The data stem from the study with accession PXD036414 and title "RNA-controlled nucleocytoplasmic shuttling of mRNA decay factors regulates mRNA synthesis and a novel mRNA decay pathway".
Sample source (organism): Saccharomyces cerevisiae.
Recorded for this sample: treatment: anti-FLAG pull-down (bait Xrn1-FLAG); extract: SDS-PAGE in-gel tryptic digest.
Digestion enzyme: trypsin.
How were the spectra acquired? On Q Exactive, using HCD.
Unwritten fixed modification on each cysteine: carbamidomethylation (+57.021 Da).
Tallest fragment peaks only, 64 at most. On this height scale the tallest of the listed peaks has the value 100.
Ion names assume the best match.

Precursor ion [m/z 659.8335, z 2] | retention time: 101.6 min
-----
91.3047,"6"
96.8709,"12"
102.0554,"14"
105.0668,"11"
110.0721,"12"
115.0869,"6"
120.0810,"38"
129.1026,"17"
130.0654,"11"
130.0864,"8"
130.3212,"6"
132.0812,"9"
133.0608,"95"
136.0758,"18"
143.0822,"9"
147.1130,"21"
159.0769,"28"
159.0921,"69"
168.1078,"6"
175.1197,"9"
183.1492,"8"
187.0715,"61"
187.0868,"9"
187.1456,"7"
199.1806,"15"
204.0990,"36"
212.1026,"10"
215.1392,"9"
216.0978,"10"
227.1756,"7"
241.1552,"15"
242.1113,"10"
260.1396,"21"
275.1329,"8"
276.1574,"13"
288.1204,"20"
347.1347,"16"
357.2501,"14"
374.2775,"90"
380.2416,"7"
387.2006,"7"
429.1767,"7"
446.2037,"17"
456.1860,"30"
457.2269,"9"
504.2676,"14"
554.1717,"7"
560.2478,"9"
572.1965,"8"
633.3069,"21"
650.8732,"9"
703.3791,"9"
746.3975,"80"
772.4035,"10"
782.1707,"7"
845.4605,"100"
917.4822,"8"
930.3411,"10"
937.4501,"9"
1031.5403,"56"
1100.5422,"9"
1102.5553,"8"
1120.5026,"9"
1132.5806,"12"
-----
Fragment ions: 102.0554: E immonium | 129.1026: y1-H2O | 130.0864: y1-NH3 | 147.1130: y1 | 159.0769: a2 | 159.0921: W immonium | 187.0715: b2 | 276.1574: y2 | 288.1204: b3 | 387.2006: TWV internal | 456.1860: b4-H2O | 457.2269: VLED internal | 504.2676: y4 | 633.3069: y5 | 746.3975: y6 | 845.4605: y7 | 1031.5403: y8 | 1132.5806: y9
Best match: DATWVLEDIEK
Posterior probability: 99%
Competing matches: -
Formula: C59H91N13O21
Calculated mass: 1317.6452 Da
Bond coverage: 8 of 10
Organism: Saccharomyces cerevisiae
Order not shown by the fragments: D1-A2, D8-I9